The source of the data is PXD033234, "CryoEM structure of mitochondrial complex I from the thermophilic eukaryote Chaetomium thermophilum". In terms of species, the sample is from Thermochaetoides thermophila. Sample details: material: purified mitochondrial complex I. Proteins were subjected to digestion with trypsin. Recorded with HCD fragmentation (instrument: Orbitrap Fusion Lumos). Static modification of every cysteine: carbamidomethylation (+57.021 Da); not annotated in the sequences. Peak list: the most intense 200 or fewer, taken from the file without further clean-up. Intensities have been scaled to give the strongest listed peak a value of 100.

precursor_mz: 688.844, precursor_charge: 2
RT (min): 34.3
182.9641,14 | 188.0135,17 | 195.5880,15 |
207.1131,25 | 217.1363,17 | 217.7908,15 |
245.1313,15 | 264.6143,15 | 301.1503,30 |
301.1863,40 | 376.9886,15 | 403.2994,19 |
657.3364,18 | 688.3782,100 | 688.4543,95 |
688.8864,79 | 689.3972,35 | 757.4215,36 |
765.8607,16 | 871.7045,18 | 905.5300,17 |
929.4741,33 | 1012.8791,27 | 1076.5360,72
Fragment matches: 757.4215 is y7 | 929.4741 is y9 | 1076.5360 is y10 | 301.1503 is b3
Candidate peptides:
- NSVFGDSPVTTPR 0.90
Modified residues: none
Share of listed intensity explained: 22%
Bonds covered: 3 of 12
From protein: GPI-anchored cell surface glycoprotein (CTHT_0026630, G0S6L4)
Observed mass: 1375.673 Da